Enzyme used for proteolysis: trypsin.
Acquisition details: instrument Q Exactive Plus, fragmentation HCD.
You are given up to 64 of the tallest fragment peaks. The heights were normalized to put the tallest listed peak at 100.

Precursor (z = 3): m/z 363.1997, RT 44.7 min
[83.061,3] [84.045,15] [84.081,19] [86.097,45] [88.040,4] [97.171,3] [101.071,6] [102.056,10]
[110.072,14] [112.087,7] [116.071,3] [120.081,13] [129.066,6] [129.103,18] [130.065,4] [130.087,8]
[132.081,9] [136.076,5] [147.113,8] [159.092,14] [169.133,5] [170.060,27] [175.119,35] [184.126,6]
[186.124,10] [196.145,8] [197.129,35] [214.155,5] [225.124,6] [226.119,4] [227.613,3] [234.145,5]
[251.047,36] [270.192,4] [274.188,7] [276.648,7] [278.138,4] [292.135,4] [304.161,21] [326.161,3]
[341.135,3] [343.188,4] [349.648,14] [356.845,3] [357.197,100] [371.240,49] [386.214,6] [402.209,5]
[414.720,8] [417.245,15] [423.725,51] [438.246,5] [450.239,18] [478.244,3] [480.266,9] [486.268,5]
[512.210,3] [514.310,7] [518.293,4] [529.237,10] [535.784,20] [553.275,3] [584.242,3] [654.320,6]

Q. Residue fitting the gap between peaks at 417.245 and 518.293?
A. The difference is 101.048, which corresponds to threonine (T), residue mass 101.048.

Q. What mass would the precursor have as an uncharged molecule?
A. Applying (m/z − 1.00728) × 3 yields 1086.577 Da.

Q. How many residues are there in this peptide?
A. 9 residues long.

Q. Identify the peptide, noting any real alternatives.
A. QIGRDTLER
How sure: secure

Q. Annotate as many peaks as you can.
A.
84.045,E-H2O immonium
86.097,L/I immonium
88.040,D immonium
101.071,a1+
102.056,E immonium
112.087,R-NH3 immonium
175.119,y1+
214.155,a2+
225.124,b2-NH3+
276.648,b5-H2O++
304.161,y2+
357.197,parent-H2O+++
414.720,y7-H2O++
417.245,y3+
423.725,y7++
438.246,b4-NH3+
480.266,y8++
486.268,int. RDTL
518.293,y4+
553.275,b5-NH3+
654.320,b6-NH3+

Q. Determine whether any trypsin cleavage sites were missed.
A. Yes, 1; the enzyme did not cut after R4.

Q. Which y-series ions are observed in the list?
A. y1, y2, y3, y4, y7 and y8.